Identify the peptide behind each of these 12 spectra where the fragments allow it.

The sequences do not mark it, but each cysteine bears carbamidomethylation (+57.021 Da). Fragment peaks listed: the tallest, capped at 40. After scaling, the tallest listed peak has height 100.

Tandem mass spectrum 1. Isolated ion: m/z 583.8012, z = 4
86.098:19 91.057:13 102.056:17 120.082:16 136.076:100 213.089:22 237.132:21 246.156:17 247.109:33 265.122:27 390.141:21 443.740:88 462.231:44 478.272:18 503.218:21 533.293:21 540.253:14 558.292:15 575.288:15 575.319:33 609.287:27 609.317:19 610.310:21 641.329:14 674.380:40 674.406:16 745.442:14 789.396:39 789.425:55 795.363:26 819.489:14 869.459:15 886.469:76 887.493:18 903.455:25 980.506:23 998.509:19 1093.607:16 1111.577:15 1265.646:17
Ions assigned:
575.319  y5
674.380  y6 +V
789.396  y7 +D
886.469  y8 +P
443.740  y8^2
998.509  b8
1111.577  b9 +L
558.292  y5-NH3
869.459  y8-NH3
503.218  b4-H2O
980.506  b8-H2O
1265.646  b11-H2O
102.056  a1
265.122  a2
213.089  internal PD
86.098  imm. L/I
136.076  imm. Y
Candidate peptides:
* EYDLIVHQLATYPDVNNSIK (prob. 90%)
Stretches of unproven order: E1-Q8, A10-Y12, N16-K20

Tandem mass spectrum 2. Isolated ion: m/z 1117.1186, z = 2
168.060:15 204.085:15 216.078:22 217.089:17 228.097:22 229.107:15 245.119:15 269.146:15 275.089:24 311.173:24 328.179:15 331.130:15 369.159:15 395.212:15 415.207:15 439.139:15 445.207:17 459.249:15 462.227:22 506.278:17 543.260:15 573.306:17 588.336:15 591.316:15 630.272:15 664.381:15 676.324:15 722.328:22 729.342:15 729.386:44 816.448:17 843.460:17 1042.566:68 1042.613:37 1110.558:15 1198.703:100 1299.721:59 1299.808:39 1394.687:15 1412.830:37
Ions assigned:
462.227  y4
729.386  y7 +PAV
1299.721  y13
1412.830  y14 +L
445.207  y4-NH3
Candidate peptides:
* VLGLCMFLTGVSLLPAVSAER (prob. 90%)
Stretches of unproven order: V1-F7, T9-L14, P15-V17, S18-R21

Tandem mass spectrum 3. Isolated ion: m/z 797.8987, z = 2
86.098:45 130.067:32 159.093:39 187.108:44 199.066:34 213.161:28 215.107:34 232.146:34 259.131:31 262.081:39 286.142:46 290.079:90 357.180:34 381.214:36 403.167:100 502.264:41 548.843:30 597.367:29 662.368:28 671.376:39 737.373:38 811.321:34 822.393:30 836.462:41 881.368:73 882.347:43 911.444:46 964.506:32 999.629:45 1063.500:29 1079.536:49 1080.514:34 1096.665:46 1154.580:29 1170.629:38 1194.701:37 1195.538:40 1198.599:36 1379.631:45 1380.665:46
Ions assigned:
381.214  y3 +SFK
737.373  y6 +QDL
836.462  y7 +V
964.506  y8 +Q
1079.536  y9 +D
290.079  b2 +CE
403.167  b3 +L
262.081  a2
357.180  internal LDQ
86.098  imm. L/I
Candidate peptides:
* CELLDQVQDLSFK (prob. 99%)
Stretches of unproven order: C1-E2, Q8-L10, S11-K13

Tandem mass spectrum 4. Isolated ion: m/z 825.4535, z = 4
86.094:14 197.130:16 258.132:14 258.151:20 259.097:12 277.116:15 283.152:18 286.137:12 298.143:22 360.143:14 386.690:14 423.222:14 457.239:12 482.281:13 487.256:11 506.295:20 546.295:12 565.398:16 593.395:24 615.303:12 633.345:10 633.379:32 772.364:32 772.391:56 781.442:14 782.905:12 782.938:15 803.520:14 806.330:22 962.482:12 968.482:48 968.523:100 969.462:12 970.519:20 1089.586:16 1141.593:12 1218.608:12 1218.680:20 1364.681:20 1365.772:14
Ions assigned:
772.364  y6
968.482  y8 +PV
1364.681  y12
593.395  b6
565.398  a6
86.094  imm. L/I
Candidate peptides:
* LGVPLLPLTPAIYTGAVEEPAEVPVPEQGWR (prob. 60%)

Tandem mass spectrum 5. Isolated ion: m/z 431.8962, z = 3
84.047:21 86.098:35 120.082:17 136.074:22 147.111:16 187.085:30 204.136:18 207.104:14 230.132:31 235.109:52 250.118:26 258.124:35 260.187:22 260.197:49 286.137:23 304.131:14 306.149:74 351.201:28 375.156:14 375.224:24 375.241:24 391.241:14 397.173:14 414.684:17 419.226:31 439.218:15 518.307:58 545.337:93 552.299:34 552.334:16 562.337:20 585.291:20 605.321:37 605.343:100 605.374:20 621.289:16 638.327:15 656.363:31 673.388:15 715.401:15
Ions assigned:
147.111  y1 +K
260.197  y2 +I
375.224  y3 +D
545.337  y5 +GL
673.388  y6 +Q
235.109  b2 +YA
306.149  b3 +A
419.226  b4 +L
621.289  b6 +SD
656.363  y6-NH3
86.098  imm. L/I
136.074  imm. Y
Candidate peptides:
* YAALSDQGLDIK (prob. 99%)
Stretches of unproven order: Y1-A2, S5-D6, G8-L9

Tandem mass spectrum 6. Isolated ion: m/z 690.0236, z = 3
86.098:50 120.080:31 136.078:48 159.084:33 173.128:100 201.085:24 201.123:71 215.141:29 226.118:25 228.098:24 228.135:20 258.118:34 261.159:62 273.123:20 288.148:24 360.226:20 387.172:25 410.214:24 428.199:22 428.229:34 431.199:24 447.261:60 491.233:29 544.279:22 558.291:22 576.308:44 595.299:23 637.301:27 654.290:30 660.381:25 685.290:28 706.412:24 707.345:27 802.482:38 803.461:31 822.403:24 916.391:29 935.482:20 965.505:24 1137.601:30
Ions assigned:
261.159  y2 +NK
360.226  y3 +V
447.261  y4 +S
576.308  y5 +E
802.482  y7 +LL
201.123  b2 +SL
558.291  y5-H2O
173.128  a2
273.123  internal NAS
86.098  imm. L/I
136.078  imm. Y
Candidate peptides:
* SLSSAINASTGNYLLESVNK (prob. 90%)
Stretches of unproven order: S1-L2, S3-Y13, N19-K20

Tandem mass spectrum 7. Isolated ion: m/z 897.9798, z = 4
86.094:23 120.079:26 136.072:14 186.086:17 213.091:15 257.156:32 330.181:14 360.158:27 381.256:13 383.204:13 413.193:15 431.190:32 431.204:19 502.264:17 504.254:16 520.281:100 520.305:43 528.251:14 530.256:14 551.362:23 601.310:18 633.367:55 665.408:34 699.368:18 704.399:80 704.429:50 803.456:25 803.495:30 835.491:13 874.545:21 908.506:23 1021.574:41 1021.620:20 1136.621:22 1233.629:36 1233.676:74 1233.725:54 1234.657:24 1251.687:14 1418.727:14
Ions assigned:
520.281  y4
633.367  y5 +I
704.399  y6 +A
803.456  y7 +V
1021.574  y9 +FA
1136.621  y10 +D
1233.676  y11 +P
186.086  b3 +GGA
665.408  b8
835.491  b10 +GI
502.264  y4-H2O
431.190  internal PDFA
530.256  internal PDFAV
86.094  imm. L/I
120.079  imm. F
Candidate peptides:
* GGAVPIGIGIGNADITEMQTISFIPDFAVAIPTFR (prob. 90%)
Stretches of unproven order: G1-A3, V4-I8, G9-I10, G11-I24, F27-A28, P32-R35

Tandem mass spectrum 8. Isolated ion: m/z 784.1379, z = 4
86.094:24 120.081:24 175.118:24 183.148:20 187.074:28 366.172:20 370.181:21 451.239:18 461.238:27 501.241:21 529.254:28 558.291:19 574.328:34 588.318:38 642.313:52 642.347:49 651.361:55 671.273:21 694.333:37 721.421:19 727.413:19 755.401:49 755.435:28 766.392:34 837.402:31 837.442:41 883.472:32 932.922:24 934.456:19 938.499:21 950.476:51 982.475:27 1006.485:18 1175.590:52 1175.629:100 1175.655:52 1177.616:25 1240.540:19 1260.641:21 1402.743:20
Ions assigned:
175.118  y1 +R
837.402  y7
950.476  y8 +L
1175.590  y10 +PQ
1402.743  y12 +NI
366.172  b3 +HLD
642.313  b5 +YL
755.401  b6 +I
883.472  b7 +Q
694.333  b11^2
86.094  imm. L/I
120.081  imm. F
Candidate peptides:
* HLDYLIQCTNEMNVNIPQLADSLFER (prob. 90%)
Stretches of unproven order: H1-D3, Y4-L5, C8-E11, M12-V14, N15-I16, P17-Q18, A20-E25

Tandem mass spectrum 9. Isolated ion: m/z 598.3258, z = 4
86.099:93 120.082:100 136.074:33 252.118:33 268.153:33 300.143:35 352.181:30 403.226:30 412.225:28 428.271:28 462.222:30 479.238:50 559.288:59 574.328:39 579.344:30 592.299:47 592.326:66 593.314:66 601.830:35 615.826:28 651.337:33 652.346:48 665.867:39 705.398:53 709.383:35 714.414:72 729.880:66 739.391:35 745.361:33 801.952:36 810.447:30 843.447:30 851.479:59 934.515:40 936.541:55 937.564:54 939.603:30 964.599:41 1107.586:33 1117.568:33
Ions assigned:
592.299  y5
705.398  y6 +L
801.952  y14^2
1117.568  y19^2
651.337  b5
559.288  b9^2
615.826  b10^2 +I
729.880  b12^2 +VE
843.447  b14^2 +NL
86.099  imm. L/I
120.082  imm. F
136.074  imm. Y
Candidate peptides:
* RPSFYHLSEIVENLLPGQYK (prob. 90%)
Stretches of unproven order: P2-Y5, L7-E9, V11-E12, N13-L14, P16-K20

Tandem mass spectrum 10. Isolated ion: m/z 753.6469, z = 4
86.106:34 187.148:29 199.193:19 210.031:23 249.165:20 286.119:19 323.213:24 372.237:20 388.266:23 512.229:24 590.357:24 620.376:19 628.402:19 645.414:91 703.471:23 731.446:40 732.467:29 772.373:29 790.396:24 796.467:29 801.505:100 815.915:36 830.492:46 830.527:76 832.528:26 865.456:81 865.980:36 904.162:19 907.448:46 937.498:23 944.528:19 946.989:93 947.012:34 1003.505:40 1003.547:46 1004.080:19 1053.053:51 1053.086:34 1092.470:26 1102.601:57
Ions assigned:
645.414  y5
323.213  y5^2
801.505  y7 +GV
1102.601  y9 +WD
815.915  y13^2
865.456  y14^2 +V
946.989  y15^2 +Y
1003.547  y16^2 +L
1053.053  y17^2 +V
907.448  b10
Candidate peptides:
* GSTTATFAAVVLYVENERWDGVPFILR (prob. 90%)
Stretches of unproven order: G1-V10, E15-R18, W19-D20, G21-V22, P23-R27

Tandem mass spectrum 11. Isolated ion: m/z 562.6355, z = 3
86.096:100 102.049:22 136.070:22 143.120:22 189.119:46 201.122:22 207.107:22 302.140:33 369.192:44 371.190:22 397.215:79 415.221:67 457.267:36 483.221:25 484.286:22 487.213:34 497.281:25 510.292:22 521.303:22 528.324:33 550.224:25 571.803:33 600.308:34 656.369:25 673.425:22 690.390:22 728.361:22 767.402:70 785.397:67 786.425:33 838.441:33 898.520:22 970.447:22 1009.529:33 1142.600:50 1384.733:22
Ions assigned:
1384.733  y12
302.140  b3 +ETA
415.221  b4 +L
656.369  b6 +LQ
785.397  b7 +E
397.215  b4-H2O
510.292  b5-H2O
767.402  b7-H2O
1009.529  b9-H2O
86.096  imm. L/I
Candidate peptides:
* ETALLQELEDLELGI (prob. 90%)
Stretches of unproven order: E1-A3, L5-Q6, L8-I15

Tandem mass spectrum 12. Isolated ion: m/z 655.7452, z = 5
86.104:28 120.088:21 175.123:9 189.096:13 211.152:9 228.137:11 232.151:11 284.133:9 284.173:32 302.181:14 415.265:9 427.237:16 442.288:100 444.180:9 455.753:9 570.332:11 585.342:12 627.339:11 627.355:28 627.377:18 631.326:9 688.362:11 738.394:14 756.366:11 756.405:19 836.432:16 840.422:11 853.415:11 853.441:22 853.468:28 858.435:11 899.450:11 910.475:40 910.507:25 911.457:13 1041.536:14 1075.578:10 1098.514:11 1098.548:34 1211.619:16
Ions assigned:
570.332  y5
627.355  y6 +G
756.405  y7 +E
853.441  y8 +P
427.237  y8^2
910.475  y9 +G
1098.548  y11 +GM
1211.619  y12 +L
631.326  b6
688.362  b7 +G
738.394  y7-H2O
836.432  y8-NH3
899.450  y18-NH3^2
858.435  b9-H2O
585.342  internal PINLF
Candidate peptides:
* STLITDGSTPINLFNTAFGLLGMGPEGQPLGR (prob. 90%)
Stretches of unproven order: S1-D6, S8-L20, G22-M23, Q28-R32

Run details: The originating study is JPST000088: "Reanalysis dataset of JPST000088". This sample is of Homo sapiens origin. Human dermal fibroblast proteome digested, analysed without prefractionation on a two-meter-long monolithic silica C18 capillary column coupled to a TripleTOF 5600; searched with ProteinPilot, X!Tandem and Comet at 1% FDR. The digest was prepared with trypsin. The spectra were recorded on TripleTOF 5600.